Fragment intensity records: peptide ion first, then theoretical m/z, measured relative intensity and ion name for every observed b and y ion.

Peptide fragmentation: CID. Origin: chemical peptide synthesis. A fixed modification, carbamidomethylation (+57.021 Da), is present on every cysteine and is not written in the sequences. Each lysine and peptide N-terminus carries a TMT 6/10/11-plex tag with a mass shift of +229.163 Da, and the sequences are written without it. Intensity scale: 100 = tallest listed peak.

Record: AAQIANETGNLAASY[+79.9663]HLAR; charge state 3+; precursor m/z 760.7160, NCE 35
246.16 (int. 4) [y2+]
248.65 (int. 4) [y4++]
301.21 (int. 3) [b1+]
359.24 (int. 6) [y3+]
370.17 (int. 1) [y5++]
372.24 (int. 4) [b2+]
413.68 (int. 6) [y6++]
449.20 (int. 15) [y7++]
484.72 (int. 20) [y8++]
496.30 (int. 15) [y4+]
500.30 (int. 22) [b3+]
541.26 (int. 10) [y9++]
598.28 (int. 12) [y10++]
613.39 (int. 34) [b4+]
626.80 (int. 16) [y11++]
677.32 (int. 24) [y12++]
684.42 (int. 63) [b5+]
739.33 (int. 66) [y5+]
741.84 (int. 11) [y13++]
798.47 (int. 25) [b6+]
826.36 (int. 50) [y6+]
834.38 (int. 5) [y15++]
890.92 (int. 5) [y16++]
897.40 (int. 88) [y7+]
927.51 (int. 35) [b7+]
961.45 (int. 17) [b16++]
968.43 (int. 100) [y8+]
990.47 (int. 4) [y18++]
1018.00 (int. 19) [b17++]
1028.56 (int. 14) [b8+]
1053.51 (int. 28) [b18++]
1081.52 (int. 12) [y9+]
1085.58 (int. 12) [b9+]
1195.56 (int. 7) [y10+]
1199.62 (int. 11) [b10+]
1252.58 (int. 10) [y11+]
1312.71 (int. 7) [b11+]
1353.63 (int. 4) [y12+]
1383.74 (int. 5) [b12+]
1454.78 (int. 2) [b13+]

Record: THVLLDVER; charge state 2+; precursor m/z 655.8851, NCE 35
304.16 (int. 2) [y2+]
331.22 (int. 13) [b1+]
340.72 (int. 5) [b4++]
397.26 (int. 2) [b5++]
403.23 (int. 80) [y3+]
454.77 (int. 24) [b6++]
468.28 (int. 19) [b2+]
490.78 (int. 5) [y8++]
504.31 (int. 4) [b7++]
518.26 (int. 8) [y4+]
567.35 (int. 28) [b3+]
568.83 (int. 11) [b8++]
631.34 (int. 12) [y5+]
680.43 (int. 19) [b4+]
744.43 (int. 26) [y6+]
793.51 (int. 16) [b5+]
843.49 (int. 20) [y7+]
908.54 (int. 100) [b6+]
980.55 (int. 30) [y8+]
1007.61 (int. 8) [b7+]
1136.65 (int. 23) [b8+]

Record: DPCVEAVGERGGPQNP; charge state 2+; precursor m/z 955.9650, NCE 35
345.20 (int. 32) [b1+]
455.22 (int. 1) [y4+]
602.28 (int. 4) [b3+]
671.83 (int. 4) [b10++]
700.35 (int. 1) [b11++]
701.35 (int. 6) [b4+]
725.37 (int. 8) [y7+]
777.38 (int. 2) [b13++]
783.87 (int. 3) [y15++]
830.39 (int. 17) [b5+]
841.41 (int. 17) [b14++]
854.41 (int. 2) [y8+]
898.43 (int. 100) [b15++]
901.43 (int. 18) [b6+]
911.43 (int. 17) [y9+]
1000.50 (int. 14) [b7+]
1010.50 (int. 7) [y10+]
1057.52 (int. 3) [b8+]
1081.54 (int. 16) [y11+]
1186.56 (int. 6) [b9+]
1210.58 (int. 11) [y12+]
1309.65 (int. 4) [y13+]
1342.66 (int. 3) [b10+]
1456.71 (int. 2) [b12+]
1469.68 (int. 7) [y14+]
1566.73 (int. 55) [y15+]
1681.82 (int. 2) [b14+]

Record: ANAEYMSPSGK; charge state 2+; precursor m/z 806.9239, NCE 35
301.21 (int. 12) [b1+]
376.28 (int. 10) [y1+]
415.25 (int. 23) [b2+]
433.30 (int. 13) [y2+]
486.29 (int. 17) [b3+]
520.33 (int. 8) [y3+]
615.33 (int. 65) [b4+]
617.38 (int. 100) [y4+]
704.41 (int. 69) [y5+]
778.39 (int. 47) [b5+]
835.45 (int. 35) [y6+]
909.43 (int. 46) [b6+]
996.47 (int. 50) [b7+]
998.52 (int. 54) [y7+]
1127.56 (int. 16) [y8+]
1180.55 (int. 6) [b9+]
1198.60 (int. 11) [y9+]
1237.57 (int. 6) [b10+]
1312.64 (int. 16) [y10+]

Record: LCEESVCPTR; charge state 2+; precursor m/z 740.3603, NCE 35
276.17 (int. 1) [y2+]
316.66 (int. 1) [y5++]
343.25 (int. 29) [b1+]
360.18 (int. 1) [y6++]
373.22 (int. 21) [y3+]
503.28 (int. 20) [b2+]
533.25 (int. 21) [y4+]
632.33 (int. 62) [b3+]
719.35 (int. 100) [y6+]
761.37 (int. 60) [b4+]
848.40 (int. 84) [b5+]
947.47 (int. 55) [b6+]
977.44 (int. 25) [y8+]
1107.50 (int. 91) [b7+]
1137.47 (int. 80) [y9+]
1305.60 (int. 25) [b9+]